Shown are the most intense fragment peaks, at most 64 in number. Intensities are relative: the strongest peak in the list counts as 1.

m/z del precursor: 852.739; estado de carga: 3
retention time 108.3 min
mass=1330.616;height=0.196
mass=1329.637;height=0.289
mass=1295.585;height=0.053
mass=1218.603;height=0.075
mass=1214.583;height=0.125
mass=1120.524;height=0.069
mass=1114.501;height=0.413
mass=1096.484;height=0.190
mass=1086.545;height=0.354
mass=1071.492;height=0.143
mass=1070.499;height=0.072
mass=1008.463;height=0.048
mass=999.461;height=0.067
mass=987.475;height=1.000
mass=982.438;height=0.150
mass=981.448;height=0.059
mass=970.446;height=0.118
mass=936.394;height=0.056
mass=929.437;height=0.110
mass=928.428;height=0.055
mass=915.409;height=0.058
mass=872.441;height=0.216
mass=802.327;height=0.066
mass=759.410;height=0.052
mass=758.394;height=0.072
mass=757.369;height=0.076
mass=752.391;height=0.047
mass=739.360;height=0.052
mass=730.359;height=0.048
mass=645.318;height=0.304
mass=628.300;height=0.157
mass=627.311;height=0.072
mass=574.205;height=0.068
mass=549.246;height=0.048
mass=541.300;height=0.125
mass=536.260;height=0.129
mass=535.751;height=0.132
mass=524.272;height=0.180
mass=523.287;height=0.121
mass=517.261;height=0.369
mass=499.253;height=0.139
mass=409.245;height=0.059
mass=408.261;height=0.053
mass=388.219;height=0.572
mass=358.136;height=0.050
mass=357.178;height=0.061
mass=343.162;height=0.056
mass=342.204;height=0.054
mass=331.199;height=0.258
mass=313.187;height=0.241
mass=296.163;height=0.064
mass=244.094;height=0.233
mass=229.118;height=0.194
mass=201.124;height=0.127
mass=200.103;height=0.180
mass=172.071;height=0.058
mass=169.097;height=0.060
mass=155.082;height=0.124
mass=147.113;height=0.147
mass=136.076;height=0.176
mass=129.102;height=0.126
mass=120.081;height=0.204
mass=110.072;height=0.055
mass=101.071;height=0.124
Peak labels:
y1: 147.113
y3: 331.199
y4: 388.219
y5: 517.261
y6: 645.318
y7: 758.394
y8: 872.441
y9: 987.475
y10: 1086.545
y11: 1214.583
y12: 1329.637
y19++: 1008.463
b2: 200.103
b3: 313.187
b5: 541.300
b7: 757.369
b9: 928.428
b10: 999.461
b11: 1114.501
y1-H2O: 129.102
y5-H2O: 499.253
y6-H2O: 627.311
y6-NH3: 628.300
y9-NH3: 970.446
b3-NH3: 296.163
b4-H2O: 408.261
b4-NH3: 409.245
b5-H2O: 523.287
b5-NH3: 524.272
b7-H2O: 739.360
b10-H2O: 981.448
b10-NH3: 982.438
b11-H2O: 1096.484
a1: 101.071
GP internal: 155.082
GN internal: 172.071
LD-CO internal: 201.124
LD internal: 229.118
DQ internal: 244.094
LLD internal: 342.204
DQV internal: 343.162
IDQ internal: 357.178
GNAD internal: 358.136
Peptide: QALLDSEGNADIDQVDNLQEGPSK
Confidence: 99%
Formula: C105H170N30O44; Monoisotopic mass: 2555.1987 Da; Explained intensity: 80%; Protein match: Zinc finger protein 148 (ZNF148, Q9UQR1); Residues: 433-456; Species: Homo sapiens; Observed mass: 2555.195 Da; Order not fixed by the main ion series: Q1-A2, L4-D5, S6-E7, G8-N9, P22-S23

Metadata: The biological material was derived from Homo sapiens. Sample conditions: method: Q Exactive, LC-MS/MS. Proteins were digested with trypsin. Ion dissociation was performed by HCD.